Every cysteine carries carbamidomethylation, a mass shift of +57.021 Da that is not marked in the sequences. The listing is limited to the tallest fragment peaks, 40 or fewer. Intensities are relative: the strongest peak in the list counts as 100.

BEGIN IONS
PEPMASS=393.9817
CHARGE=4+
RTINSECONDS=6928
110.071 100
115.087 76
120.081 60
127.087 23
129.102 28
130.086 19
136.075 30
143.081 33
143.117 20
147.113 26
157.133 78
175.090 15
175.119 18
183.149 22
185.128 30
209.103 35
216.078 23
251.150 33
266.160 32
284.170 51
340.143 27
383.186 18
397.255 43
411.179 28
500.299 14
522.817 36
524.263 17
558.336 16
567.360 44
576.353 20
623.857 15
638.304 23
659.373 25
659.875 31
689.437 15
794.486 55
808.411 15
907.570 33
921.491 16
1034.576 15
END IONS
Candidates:
#1 AAIAMAHLGGIGIIHK (near certain)
PTMs: none | Error: +0.4 ppm | Explained intensity: 71% | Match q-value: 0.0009 | Neutral mass: 1571.898 Da
Labelled peaks: 110.071 [imm(H)]; 115.087 [a2]; 129.102 [y1-H2O]; 130.086 [y1-NH3]; 143.081 [b2]; 147.113 [y1]; 157.133 [internal AI-CO]; 185.128 [internal AI]; 209.103 [internal AH]; 251.150 [internal HL]; 266.160 [y2-H2O]; 284.170 [y2]; 340.143 [internal MAH]; 397.255 [y3]; 411.179 [internal AMAH]; 522.817 [y10²⁺]; 558.336 [y11²⁺]; 567.360 [y5]; 623.857 [y12²⁺]; 659.373 [y13²⁺]; 659.875 [y13²⁺ 13C]; 794.486 [y8]; 907.570 [y9]

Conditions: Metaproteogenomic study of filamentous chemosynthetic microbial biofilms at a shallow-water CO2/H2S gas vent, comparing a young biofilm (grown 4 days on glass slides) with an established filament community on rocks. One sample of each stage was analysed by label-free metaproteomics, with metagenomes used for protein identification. Sample conditions: organism: microbial mat metagenome (Epsilon- and Gammaproteobacteria); material: filamentous microbial biofilm; setting: shallow-water marine gas vent, about 3 m depth; extract: total protein, Laemmli buffer and urea, in-gel trypsin digest; method: label-free nanoLC-MS/MS, C18, Q Exactive HF, data-dependent acquisition. The proteins were cleaved with trypsin.